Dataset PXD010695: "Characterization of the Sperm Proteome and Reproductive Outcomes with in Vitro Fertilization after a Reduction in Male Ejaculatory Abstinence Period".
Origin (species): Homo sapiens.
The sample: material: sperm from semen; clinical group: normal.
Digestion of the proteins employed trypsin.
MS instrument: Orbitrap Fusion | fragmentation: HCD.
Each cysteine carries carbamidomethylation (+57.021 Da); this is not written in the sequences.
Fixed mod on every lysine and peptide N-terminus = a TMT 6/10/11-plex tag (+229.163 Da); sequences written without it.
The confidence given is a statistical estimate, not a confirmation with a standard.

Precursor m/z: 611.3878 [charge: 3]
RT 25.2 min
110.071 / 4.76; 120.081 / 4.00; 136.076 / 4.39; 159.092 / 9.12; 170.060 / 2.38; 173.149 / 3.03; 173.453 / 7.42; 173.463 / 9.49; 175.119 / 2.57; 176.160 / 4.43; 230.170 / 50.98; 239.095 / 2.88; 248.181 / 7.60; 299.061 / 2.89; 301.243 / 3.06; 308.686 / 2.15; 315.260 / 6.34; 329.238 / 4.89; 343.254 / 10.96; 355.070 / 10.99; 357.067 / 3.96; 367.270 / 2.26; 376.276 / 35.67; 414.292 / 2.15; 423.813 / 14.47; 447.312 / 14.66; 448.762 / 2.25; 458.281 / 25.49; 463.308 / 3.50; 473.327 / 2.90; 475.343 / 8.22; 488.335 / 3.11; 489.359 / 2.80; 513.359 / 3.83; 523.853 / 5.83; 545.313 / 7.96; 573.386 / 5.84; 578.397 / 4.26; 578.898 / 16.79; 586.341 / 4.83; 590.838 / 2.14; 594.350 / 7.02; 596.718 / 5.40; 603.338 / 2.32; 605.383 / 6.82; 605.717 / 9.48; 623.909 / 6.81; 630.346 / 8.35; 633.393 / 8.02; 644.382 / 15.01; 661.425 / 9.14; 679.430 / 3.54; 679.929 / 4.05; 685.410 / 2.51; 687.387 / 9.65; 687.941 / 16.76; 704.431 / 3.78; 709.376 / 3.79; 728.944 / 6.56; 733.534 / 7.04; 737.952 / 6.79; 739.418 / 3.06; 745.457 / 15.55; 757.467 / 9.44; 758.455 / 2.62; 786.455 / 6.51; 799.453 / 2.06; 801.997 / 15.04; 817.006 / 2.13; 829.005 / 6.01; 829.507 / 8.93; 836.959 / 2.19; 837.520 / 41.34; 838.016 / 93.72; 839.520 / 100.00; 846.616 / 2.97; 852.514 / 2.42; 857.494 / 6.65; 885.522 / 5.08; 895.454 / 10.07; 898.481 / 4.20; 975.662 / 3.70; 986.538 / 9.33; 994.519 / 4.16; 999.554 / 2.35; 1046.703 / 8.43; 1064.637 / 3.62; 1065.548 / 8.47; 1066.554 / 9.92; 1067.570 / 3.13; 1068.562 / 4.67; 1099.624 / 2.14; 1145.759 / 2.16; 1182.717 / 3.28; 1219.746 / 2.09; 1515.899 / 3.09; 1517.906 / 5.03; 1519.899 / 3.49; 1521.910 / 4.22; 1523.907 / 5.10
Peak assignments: y1 376.276 | y2 733.534 | y2^2 367.270 | y3 846.616 | y3^2 423.813 | y4 975.662 | y4^2 488.335 | y5 1046.703 | y5^2 523.853 | y6 1145.759 | y6^2 573.386 | y7^2 623.909 | y8^2 687.941 | y9^2 745.457 | b1 343.254 | b2 458.281 | b3 586.341 | b4 687.387 | b5 786.455 | b6 857.494 | b7 986.538 | b8 1099.624 | b9^2 728.944 | y8-NH3^2 679.430 | a1 315.260 | precursor-H2O^3 605.383 | precursor-NH3^3 605.717 | whole tag 230.170 | y8-NH3^2 iso1 679.929
Possible identities:
1) LDQTVAELKK (prob. 0.99)
Error: +1.5 ppm
Matched intensity: 33%
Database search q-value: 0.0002
Protein match: Tubulin-specific chaperone cofactor E-like protein (TBCEL, Q5QJ74)
Location: 361-370
Organism: Homo sapiens
Measured neutral mass: 1831.142 Da